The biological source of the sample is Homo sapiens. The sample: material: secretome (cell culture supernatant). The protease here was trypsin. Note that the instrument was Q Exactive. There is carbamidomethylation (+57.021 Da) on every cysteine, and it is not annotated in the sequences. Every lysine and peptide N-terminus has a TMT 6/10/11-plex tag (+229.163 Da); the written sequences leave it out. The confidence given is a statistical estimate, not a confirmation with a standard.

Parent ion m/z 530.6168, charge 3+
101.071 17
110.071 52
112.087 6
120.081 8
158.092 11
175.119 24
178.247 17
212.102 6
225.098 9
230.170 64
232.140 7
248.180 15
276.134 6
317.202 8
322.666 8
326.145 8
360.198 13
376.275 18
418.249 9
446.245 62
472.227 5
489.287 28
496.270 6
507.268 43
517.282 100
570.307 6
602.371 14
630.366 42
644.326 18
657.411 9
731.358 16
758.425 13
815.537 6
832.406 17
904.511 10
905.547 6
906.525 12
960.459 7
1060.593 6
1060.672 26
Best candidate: SEAIQTSHFQGR (fairly high, 90%)
Precursor mass error: +7.9 ppm
Share of listed intensity explained: 81%
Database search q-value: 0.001
Protein: Focadhesin (FOCAD, Q5VW36)
Precursor neutral mass: 1588.829 Da
Peak assignments:
175.119 → y1
232.140 → y2
360.198 → y3
507.268 → y4
644.326 → y5
322.666 → y5(2+)
731.358 → y6
832.406 → y7
960.459 → y8
317.202 → b1
446.245 → b2
517.282 → b3
630.366 → b4
758.425 → b5
158.092 → y1-17
472.227 → y8-17(2+)
418.249 → a2
489.287 → a3
602.371 → a4
225.098 → internal-SH
276.134 → internal-FQ
326.145 → internal-TSH
101.071 → imm Q
110.071 → imm H
112.087 → imm R-17
120.081 → imm F
230.170 → whole tag